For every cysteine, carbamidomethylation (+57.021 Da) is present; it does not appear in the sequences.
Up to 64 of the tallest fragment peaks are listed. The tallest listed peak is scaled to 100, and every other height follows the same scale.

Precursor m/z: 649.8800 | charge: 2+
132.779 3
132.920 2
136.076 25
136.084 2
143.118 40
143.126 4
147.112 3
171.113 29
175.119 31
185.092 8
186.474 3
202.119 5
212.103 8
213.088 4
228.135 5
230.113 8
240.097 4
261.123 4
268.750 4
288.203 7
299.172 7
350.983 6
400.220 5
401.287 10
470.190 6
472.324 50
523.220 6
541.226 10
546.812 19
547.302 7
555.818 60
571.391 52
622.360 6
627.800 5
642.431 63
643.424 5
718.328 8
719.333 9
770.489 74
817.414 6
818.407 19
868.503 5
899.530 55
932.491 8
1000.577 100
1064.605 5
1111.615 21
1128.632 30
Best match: AVQTEQAVALLR - 0.90
Modified residues: none | Precursor mass error: +7.7 ppm | Cleavages seen: 10 of 11 | From protein: Scavenger receptor class A member 5 (SCARA5, Q6ZMJ2) | Position in protein: 160-171 | Taxon: Homo sapiens | Neutral mass: 1297.745 Da
Marked peaks: 1000.58 -> y9; 770.49 -> y7; 642.43 -> y6; 555.82 -> y10-H2O++; 899.53 -> y8; 571.39 -> y5; 472.32 -> y4; 143.12 -> a2; 175.12 -> y1; 1128.63 -> y10; 171.11 -> b2; 1111.62 -> y10-NH3; 401.29 -> y3; 212.10 -> QT-H2O internal; 230.11 -> QT internal; 299.17 -> b3; 288.20 -> y2; 400.22 -> b4; 228.14 -> VQ internal; 202.12 -> QT-CO internal

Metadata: Species of origin: Homo sapiens. Fragmented using HCD.